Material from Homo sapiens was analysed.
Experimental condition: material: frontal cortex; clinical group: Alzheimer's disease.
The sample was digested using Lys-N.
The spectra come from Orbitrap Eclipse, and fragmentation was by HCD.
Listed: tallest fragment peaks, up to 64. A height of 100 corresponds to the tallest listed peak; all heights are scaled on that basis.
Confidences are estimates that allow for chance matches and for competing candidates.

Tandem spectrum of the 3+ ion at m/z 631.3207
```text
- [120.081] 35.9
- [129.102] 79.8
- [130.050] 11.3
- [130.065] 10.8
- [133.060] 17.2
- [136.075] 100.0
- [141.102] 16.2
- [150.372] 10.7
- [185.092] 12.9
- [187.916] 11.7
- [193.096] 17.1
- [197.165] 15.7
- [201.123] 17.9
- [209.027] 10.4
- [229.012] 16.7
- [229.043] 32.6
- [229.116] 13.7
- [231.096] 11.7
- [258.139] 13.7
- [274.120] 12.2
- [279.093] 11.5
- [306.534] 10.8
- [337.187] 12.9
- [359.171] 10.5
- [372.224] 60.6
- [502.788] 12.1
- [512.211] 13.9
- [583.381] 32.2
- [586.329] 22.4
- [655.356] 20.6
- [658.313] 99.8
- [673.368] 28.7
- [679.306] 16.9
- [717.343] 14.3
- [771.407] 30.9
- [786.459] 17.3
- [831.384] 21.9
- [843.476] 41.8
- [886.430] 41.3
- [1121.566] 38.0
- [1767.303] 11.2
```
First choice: KAC(cam)LISLGYDIGNDPQK
Conf.: 99%
Modified residues: carbamidomethylation on C3; Matched intensity: 61%; Backbone bonds with an ion: 8 of 16; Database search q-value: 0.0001; Source protein: Isoform 3 of Alpha-actinin-1 (ACTN1, P12814-3); Protein positions: 772-788; Organism: Homo sapiens
Interpreted peaks:
129.102,y1-H2O
136.075,immonium Y
201.123,int(IS)
229.116,int(DI)
274.120,int(C(cam)L)
337.187,b6(2+)
372.224,y3
586.329,b5
655.356,b6-H2O
658.313,y6
673.368,b6
771.407,y7
786.459,b7
843.476,b8
886.430,y8
1121.566,b10